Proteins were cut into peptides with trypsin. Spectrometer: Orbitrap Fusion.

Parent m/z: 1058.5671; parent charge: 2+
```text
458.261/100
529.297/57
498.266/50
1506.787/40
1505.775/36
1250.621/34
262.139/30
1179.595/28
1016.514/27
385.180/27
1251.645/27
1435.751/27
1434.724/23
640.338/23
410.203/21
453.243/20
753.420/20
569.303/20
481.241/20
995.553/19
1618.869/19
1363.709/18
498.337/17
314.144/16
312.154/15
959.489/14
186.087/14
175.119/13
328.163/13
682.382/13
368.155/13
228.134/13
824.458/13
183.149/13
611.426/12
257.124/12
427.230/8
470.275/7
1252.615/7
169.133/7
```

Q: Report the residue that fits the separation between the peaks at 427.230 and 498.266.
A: The residue matching the gap of 71.036 is alanine (A), residue mass 71.037.

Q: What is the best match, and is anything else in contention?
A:
1) IGGAQAIAALAYGTDTIAPVDK: very high, 99%

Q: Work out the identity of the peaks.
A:
- GGA internal, 186.09
- b3, 228.13
- GAQ internal, 257.12
- y2, 262.14
- PVD internal, 312.15
- GGAQ internal, 314.14
- GAQA internal, 328.16
- b5-NH3, 410.20
- b5, 427.23
- y4, 458.26
- b6-NH3, 481.24
- b6, 498.27
- y5, 529.30
- b8, 682.38
- b9, 753.42
- y9, 959.49
- y10, 1016.51
- y11, 1179.60
- y12, 1250.62
- y13, 1363.71
- y14, 1434.72
- y15, 1505.78
- y15 M+1, 1506.79
- y16, 1618.87